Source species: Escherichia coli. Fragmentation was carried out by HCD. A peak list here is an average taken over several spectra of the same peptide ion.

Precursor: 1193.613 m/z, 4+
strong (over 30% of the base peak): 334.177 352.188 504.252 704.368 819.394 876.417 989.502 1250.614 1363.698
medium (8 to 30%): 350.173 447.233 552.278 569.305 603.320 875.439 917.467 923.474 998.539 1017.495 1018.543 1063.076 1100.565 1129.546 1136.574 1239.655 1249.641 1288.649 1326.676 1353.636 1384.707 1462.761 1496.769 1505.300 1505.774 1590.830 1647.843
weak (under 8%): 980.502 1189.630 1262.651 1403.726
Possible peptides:
1. QVQNVSYGTIVN(deam)VRPVQIQGGDDSN(deam)VIGAIGGAVLGGFLGN(deam)TVGGGTGR (strong)
Bond coverage: 17 of 48 | From protein: Outer membrane lipoprotein SlyB (slyB, P0A905) | Residues: 36-84 | Protein's organism: Escherichia coli
Assignments: 1250.614 (y14), 876.417 (b8), 1363.698 (y15), 704.368 (y8), 989.502 (y11), 504.252 (y6), 819.394 (b7), 552.278 (b5-17), 1647.843 (y19), 569.305 (b5), 1136.574 (y12), 603.320 (y7), 1462.761 (y16), 1590.830 (y18), 350.173 (int. VSY), 1063.076 (b19^2), 447.233 (y5), 1189.630 (b11), 1403.726 (b13)